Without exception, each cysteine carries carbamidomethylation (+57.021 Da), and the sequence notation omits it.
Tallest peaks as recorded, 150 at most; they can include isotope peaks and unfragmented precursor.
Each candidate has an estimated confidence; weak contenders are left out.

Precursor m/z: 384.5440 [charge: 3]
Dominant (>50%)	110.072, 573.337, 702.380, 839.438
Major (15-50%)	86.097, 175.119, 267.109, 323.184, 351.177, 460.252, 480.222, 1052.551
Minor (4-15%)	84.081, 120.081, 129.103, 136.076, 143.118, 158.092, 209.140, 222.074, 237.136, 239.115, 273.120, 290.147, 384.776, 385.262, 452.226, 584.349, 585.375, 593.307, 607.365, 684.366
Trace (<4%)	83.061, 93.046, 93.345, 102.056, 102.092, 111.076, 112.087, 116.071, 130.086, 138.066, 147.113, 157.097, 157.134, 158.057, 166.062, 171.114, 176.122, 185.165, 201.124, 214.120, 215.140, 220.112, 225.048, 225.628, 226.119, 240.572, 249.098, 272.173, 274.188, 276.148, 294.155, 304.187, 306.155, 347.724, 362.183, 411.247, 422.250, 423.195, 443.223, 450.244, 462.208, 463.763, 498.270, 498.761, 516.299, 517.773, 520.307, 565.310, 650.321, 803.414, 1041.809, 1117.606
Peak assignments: 175.119 is y1; 290.147 is y2; 460.252 is y4; 573.337 is y5; 702.380 is y6; 839.438 is y7; 498.270 is y9^2+; 1052.551 is y10; 157.097 is b2; 214.120 is b3; 450.244 is b5; 225.628 is b5^2+; 158.092 is y1-NH3; 273.120 is y2-NH3; 443.223 is y4-NH3; 684.366 is y6-H2O; 517.773 is y10-H2O^2+; 129.103 is a2; 422.250 is a5; 143.118 is int(IG-CO); 171.114 is int(IG); 209.140 is int(VH-CO); 237.136 is int(VH); 239.115 is int(HE-CO); 249.098 is int(HE-H2O); 267.109 is int(HE); 294.155 is int(GVH); 351.177 is int(GGVH); 86.097 is Imm-L/I; 102.056 is Imm-E; 110.072 is Imm-H; 112.087 is Imm-R-NH3; 111.076 is Imm-H M+1; 176.122 is y1 M+1
Peptide call: VGGVHEIGLDR
Confidence in the match: 0.99
Chemical formula: C49H82N16O16; Precursor error: +0.6 ppm; Explained intensity: 75%; Cleavages seen: 9 of 10; Measured neutral mass: 1150.610 Da

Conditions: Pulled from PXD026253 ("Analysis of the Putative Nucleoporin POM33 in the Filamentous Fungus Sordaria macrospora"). Sample from Sordaria macrospora. Sample details: material: mycelium; medium: biomalt maize medium (BMM), liquid; time: 3 days growth; extract: anti-TagRFP-T pulldown, in-gel tryptic digest. Peptides were generated by digestion with trypsin. Measured on Q Exactive HF. Where isotope peaks gave a fragment's charge, it was converted to its singly charged m/z.